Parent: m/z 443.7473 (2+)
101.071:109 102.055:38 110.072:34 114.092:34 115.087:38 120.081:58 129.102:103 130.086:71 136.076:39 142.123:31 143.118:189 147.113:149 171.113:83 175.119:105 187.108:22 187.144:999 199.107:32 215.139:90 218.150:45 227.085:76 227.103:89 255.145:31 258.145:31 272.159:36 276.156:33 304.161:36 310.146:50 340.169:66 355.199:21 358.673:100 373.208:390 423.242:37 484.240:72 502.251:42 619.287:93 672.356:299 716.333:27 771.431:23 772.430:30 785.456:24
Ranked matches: {"TLGIEPEK": 0.99}
Elemental formula: C39H67N9O14
Theoretical neutral mass: 885.4807 Da
Mass error: -0.8 ppm
Intensity explained: 71%
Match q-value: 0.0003
Taxon: Homo sapiens
Annotation: 147.113 (y1+), 276.156 (y2+), 373.208 (y3+), 502.251 (y4+), 672.356 (y6+), 215.139 (b2+), 272.159 (b3+), 129.102 (y1-H2O+), 130.086 (y1-NH3+), 258.145 (y2-H2O+), 355.199 (y3-H2O+), 484.240 (y4-H2O+), 187.144 (a2+), 143.118 (int(LG-CO)), 171.113 (int(LG)), 199.107 (int(EP-CO)), 227.103 (int(EP)), 102.055 (imm(E))

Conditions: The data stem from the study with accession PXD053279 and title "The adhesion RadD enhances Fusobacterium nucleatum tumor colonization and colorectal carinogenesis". Sample from Homo sapiens. Sample conditions: strain: HCT116 (prey membrane proteins); material: streptavidin pull-down eluate; genotype: radD deletion F. nucleatum bait; treatment: bait: biotinylated F. nucleatum membrane proteins. enzyme=trypsin. Spectra were acquired by HCD fragmentation; the instrument was Q Exactive HF.